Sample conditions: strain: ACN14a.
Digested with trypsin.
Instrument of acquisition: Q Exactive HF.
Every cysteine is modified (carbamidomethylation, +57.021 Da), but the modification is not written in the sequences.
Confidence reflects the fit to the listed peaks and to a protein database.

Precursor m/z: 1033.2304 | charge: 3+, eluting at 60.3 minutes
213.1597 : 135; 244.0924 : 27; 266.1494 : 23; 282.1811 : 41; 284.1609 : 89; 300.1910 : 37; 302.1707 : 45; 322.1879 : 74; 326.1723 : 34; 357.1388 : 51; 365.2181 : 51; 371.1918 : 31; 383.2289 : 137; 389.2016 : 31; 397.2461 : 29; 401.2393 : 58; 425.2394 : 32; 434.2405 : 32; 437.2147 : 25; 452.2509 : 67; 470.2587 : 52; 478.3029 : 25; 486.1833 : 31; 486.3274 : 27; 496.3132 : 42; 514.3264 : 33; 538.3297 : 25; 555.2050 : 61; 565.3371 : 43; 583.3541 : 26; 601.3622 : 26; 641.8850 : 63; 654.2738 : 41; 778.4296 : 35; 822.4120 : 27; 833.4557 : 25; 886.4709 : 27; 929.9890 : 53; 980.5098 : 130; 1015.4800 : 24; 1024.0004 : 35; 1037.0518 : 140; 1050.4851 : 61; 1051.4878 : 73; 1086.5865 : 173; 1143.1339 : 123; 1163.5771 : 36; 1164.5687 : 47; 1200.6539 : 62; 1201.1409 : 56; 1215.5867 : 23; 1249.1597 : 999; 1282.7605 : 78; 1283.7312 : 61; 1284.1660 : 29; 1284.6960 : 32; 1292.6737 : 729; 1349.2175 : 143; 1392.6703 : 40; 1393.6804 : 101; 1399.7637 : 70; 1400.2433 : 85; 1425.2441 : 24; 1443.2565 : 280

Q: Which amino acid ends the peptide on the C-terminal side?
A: R (arginine).

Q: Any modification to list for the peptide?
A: No modification to report.

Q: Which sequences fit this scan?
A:
1) VISTLSPDIVITSSEASDARGGVIGALLAER (high, 99%)

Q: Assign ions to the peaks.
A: b_2 (213.1597); b_3-H2O (282.1811); int(IST-H2O) (284.1609); b_3 (300.1910); int(IST) (302.1707); int(PDI) (326.1723); y_7++ (365.2181); b_4-H2O (383.2289); int(STLS) (389.2016); b_4 (401.2393); int(PDIV) (425.2394); a_5 (486.3274); b_5-H2O (496.3132); b_5 (514.3264); b_6-H2O (583.3541); b_6 (601.3622); y_13++ (641.8850); y_16++ (778.4296); y_18++ (886.4709); y_19++ (929.9890); y_20++ (980.5098); y_21++ (1037.0518); y_22++ (1086.5865); y_23++ (1143.1339); y_24++ (1200.6539); b_26++ (1249.1597); y_13 (1282.7605); y_26-NH3++ (1284.1660); y_26++ (1292.6737); y_27++ (1349.2175); y_28++ (1399.7637); y_29++ (1443.2565)

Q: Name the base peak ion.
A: m/z 1249.1597 is labelled b_26++, which refers to the first 26 residues (VISTLSPDIVITSSEASDARGGVIGA), charge 2+.